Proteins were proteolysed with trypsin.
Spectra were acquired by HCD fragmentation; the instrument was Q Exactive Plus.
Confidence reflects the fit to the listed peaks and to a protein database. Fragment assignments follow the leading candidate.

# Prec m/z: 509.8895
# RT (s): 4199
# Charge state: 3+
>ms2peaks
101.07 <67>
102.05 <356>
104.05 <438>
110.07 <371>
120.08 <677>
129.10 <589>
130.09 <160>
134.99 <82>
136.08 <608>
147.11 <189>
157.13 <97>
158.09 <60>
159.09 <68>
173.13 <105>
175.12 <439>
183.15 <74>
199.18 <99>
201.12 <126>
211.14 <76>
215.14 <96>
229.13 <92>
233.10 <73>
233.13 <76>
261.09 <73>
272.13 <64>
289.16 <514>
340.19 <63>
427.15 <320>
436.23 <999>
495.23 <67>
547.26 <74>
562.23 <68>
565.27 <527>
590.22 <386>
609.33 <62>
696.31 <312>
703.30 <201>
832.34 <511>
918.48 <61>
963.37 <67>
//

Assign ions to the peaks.
102.05 = immonium E | 104.05 = immonium M | 110.07 = immonium H | 120.08 = immonium F | 136.08 = immonium Y | 158.09 = y1-NH3 | 175.12 = y1 | 233.10 = internal-EM-CO | 261.09 = internal-EM | 272.13 = y3-NH3 | 289.16 = y3 | 427.15 = b4 | 436.23 = y4 | 547.26 = y5-H2O | 562.23 = a5 | 565.27 = y5 | 590.22 = b5 | 696.31 = y6 | 703.30 = b6 | 832.34 = b7

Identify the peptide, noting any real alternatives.
SSHDYLEMEFGGR
How sure: very high

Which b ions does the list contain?
b4, b5, b6 and b7.